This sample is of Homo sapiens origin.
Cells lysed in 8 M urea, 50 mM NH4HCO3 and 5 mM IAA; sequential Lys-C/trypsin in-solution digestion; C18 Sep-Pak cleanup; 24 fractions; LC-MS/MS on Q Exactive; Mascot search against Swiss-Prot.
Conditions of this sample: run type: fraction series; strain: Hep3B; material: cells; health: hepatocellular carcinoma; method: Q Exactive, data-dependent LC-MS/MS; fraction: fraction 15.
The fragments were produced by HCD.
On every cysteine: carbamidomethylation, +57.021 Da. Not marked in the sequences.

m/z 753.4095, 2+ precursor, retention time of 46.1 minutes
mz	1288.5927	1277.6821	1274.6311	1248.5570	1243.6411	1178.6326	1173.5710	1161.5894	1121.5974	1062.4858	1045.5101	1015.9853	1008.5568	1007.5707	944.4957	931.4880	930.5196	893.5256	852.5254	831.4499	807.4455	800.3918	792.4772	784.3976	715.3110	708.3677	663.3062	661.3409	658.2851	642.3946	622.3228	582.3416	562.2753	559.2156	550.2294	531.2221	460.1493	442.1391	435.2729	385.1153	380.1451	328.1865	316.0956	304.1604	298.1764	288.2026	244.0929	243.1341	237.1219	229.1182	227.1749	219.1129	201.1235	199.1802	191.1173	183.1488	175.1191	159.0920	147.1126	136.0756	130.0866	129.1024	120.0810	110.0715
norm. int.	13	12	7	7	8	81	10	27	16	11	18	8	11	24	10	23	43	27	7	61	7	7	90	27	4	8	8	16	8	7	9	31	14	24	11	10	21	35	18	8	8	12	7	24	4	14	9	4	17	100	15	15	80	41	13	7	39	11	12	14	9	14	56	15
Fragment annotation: 120.0810 [Imm-F]; 175.1191 [y1]; 201.1235 [a2]; 229.1182 [b2]; 288.2026 [y2]; 328.1865 [b3]; 435.2729 [y3]; 582.3416 [y4]; 792.4772 [y6]; 893.5256 [y7]; 1007.5707 [y8]; 1121.5974 [y9]; 1178.6326 [y10]
Match: DLVGNNTPIFFIR
ID confidence: very strong, 99%
Could also be: none
Modified residues: none
Elemental formula: C70H108N18O19
Theoretical neutral mass: 1504.8038 Da
Share of listed intensity explained: 44%
Bonds covered: 10 of 12
Order taken from the database: D1-L2, P8-I9
Probably mixed in: CATSGVVGLVNCLR/2 at m/z 753.38, with 562.2753 [y4]; 661.3409 [y5]; 831.4499 [y7]; 930.5196 [y8]